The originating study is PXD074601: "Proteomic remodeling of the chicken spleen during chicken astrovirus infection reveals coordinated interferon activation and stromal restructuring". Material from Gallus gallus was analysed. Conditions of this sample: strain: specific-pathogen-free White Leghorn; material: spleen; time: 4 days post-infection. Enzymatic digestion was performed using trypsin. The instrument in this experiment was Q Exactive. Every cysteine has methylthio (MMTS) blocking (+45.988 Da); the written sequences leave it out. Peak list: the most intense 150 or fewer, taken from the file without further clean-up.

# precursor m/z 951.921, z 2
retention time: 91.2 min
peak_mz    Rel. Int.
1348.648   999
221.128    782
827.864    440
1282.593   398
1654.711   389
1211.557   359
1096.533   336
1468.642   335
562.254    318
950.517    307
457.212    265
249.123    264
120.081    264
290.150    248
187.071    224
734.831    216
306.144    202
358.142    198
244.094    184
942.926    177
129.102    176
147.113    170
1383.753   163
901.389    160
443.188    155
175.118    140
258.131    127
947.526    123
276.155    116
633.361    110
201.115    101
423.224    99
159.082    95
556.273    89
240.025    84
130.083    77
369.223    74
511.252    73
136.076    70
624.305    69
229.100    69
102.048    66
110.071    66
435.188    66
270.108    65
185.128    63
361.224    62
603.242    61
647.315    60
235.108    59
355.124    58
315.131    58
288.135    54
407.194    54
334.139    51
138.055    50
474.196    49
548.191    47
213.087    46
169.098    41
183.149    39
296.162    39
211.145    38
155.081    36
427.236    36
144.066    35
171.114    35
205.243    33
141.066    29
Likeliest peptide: TFGEGEADCGTRPLFEK (prob. 99%)
Calculated monoisotopic mass: 1901.8288 Da | Neutral mass: 1901.827 Da
What each peak is: 147.113 [y1+] | 276.155 [y2+] | 423.224 [y3+] | 633.361 [y5+] | 947.526 [y8+] | 1096.533 [y9+] | 1211.557 [y10+] | 1282.593 [y11+] | 1468.642 [y13+] | 734.831 [y13++] | 1654.711 [y15+] | 827.864 [y15++] | 901.389 [y16++] | 249.123 [b2+] | 306.144 [b3+] | 435.188 [b4+] | 129.102 [y1-H2O+] | 288.135 [b3-H2O+] | 474.196 [b5-H2O+] | 603.242 [b6-H2O+] | 221.128 [a2+] | 407.194 [a4+] | 942.926 [parent-H2O++] | 183.149 [internal PL-CO] | 187.071 [internal GE] | 211.145 [internal PL] | 334.139 [internal FGE] | 120.081 [F immonium]
Further peaks fit a co-eluting peptide: GGEQALPAGTFDLGAQSER/2 at m/z 952.46, with 175.118 [y1+] | 244.094 [b3+] | 443.188 [b5+] | 556.273 [b6+] | 647.315 [y6+] | 1348.648 [y13+]